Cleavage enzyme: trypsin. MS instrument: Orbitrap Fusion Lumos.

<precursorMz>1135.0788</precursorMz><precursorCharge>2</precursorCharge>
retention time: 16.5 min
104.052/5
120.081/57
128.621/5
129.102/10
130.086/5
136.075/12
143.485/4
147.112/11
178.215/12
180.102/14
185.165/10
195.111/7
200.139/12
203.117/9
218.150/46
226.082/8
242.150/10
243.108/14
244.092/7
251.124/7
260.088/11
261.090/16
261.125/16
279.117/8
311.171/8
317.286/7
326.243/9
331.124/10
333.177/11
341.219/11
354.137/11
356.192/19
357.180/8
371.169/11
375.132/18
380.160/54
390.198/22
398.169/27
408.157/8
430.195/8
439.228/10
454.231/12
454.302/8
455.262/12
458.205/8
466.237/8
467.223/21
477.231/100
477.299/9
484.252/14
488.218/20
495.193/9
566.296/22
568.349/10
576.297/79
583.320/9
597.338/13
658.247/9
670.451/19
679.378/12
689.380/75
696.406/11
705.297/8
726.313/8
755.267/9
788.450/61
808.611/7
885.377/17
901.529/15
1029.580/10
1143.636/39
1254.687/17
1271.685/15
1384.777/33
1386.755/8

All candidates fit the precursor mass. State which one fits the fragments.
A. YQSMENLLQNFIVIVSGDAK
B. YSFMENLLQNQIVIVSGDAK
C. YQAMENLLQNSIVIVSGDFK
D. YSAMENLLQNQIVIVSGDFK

B

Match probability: 99%
Explained peaks:
104.052 Imm-M
120.081 Imm-F
129.102 y1-H2O
130.086 y1-NH3
136.075 Imm-Y
147.112 y1
200.139 y2-H2O
218.150 y2
226.082 internal EN-H2O
242.150 internal LQ
243.108 internal QN
244.092 internal EN
260.088 internal SGD
261.090 internal ME
279.117 internal FM
326.243 internal IVI
331.124 internal SGDA
333.177 y3
341.219 internal NLL
356.192 internal LQN
371.169 internal QNQ
375.132 internal MEN
380.160 b3-H2O
390.198 y4
398.169 b3
408.157 internal FME
454.302 internal QIVI
455.262 internal NQIV
477.231 y5
484.252 internal LQNQ
488.218 internal MENL
495.193 internal SFME
576.297 y6
658.247 b5
689.380 y7
755.267 b6-NH3
788.450 y8
885.377 b7
901.529 y9
1029.580 y10
1143.636 y11
1271.685 y12
1384.777 y13